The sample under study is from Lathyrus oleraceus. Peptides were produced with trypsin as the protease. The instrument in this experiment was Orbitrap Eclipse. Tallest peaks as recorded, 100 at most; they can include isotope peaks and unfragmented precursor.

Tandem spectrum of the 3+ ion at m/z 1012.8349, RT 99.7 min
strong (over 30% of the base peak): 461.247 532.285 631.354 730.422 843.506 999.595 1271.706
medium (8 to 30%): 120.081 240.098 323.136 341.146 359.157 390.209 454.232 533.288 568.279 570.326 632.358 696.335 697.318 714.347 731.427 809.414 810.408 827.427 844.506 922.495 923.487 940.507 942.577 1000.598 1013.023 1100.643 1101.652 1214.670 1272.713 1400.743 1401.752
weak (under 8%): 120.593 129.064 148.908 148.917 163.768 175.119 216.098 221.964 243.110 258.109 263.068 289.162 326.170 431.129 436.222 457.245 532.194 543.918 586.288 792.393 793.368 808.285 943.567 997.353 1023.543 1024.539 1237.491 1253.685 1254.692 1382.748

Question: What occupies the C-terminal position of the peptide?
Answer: The residue is arginine (R).

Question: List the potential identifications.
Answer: EQTLNQLLTEM(ox)DGFEGNTGVIVVAATNR
Certainty: almost certain, 99%

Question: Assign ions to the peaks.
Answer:
F immonium 120.081
y1 175.119
internal-NT 216.098
b2-H2O 240.098
internal-NQ 243.110
b2 258.109
internal-M(ox)D 263.068
y2 289.162
b3-H2O 341.146
b3 359.157
y3 390.209
b4-H2O 454.232
y4 461.247
y5 532.285
y5 isotope 533.288
b5-H2O 568.279
b5 586.288
y6 631.354
y6 isotope 632.358
b6-H2O 696.335
b6-NH3 697.318
b6 714.347
y7 730.422
y7 isotope 731.427
b7-H2O 809.414
b7-NH3 810.408
b7 827.427
y8 843.506
y8 isotope 844.506
b8-H2O 922.495
b8-NH3 923.487
b8 940.507
y9 942.577
y10 999.595
y10 isotope 1000.598
b9-H2O 1023.543
b9-H2O isotope 1024.539
y11 1100.643
y11 isotope 1101.652
y13-NH3 1254.692
y13 1271.706
y13 isotope 1272.713
y14-H2O 1382.748
y14 1400.743
y14 isotope 1401.752

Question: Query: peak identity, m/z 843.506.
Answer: The peak at m/z 843.506 belongs to y8, i.e. the last 8 residues (IVVAATNR), charge 1+.

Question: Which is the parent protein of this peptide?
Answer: ATP-dependent zinc metalloprotease FTSH 2 (KIW84_072256, A0A9D4ZU44, Pisum sativum), residues 353 to 380.

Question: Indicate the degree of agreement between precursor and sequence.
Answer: Expected m/z 1012.8363; deviation -1.4 ppm.